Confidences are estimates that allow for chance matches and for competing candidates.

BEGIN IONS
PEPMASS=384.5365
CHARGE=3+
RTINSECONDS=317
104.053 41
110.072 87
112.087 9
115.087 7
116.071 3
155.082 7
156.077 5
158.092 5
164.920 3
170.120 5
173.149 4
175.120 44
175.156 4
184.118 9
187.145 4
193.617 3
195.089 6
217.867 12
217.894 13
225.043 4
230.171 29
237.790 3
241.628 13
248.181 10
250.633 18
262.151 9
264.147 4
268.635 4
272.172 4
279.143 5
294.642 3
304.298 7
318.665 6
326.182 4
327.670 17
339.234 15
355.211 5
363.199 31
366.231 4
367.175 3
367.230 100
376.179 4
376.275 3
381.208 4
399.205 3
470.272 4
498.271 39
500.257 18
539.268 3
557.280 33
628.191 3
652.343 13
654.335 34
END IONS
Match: [TMT6plex]-HMPGHTSR [99%]
Modified residues: a TMT 6/10/11-plex tag on the N-terminus; Molecular formula: C45[13C]4H79N16[15N]O13S; Protein match: General transcription factor IIH subunit 2 (Gtf2h2, A0JN27); Position in protein: 158-165; Taxon: Rattus norvegicus; Observed mass: 1150.588 Da; Order taken from the database: none
Peak assignments: 104.053: Imm-M | 110.072: Imm-H | 112.087: Imm-R-17 | 155.082: PG internal | 158.092: y1-17 | 175.120: y1 | 184.118: b1^2 | 195.089: GH internal | 230.171: intact tag | 241.628: y4-18^2 | 250.633: y4^2 | 262.151: y2 | 279.143: y5^2 | 318.665: y6-18^2 | 327.670: y6^2 | 339.234: a1 | 363.199: y3 | 367.230: b1 | 470.272: a2 | 498.271: b2 | 500.257: y4 | 539.268: y5-18 | 557.280: y5 | 652.343: b4 | 654.335: y6

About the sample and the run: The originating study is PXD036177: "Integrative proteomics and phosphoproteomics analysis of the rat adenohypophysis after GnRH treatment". In terms of species, the sample is from Rattus norvegicus. Recorded for this sample: material: adenohypophysis; multiplexed conditions: negative control and GnRH (gonadorelin) treated. Enzyme: trypsin. Spectra were acquired by HCD fragmentation; the instrument was Q Exactive HF.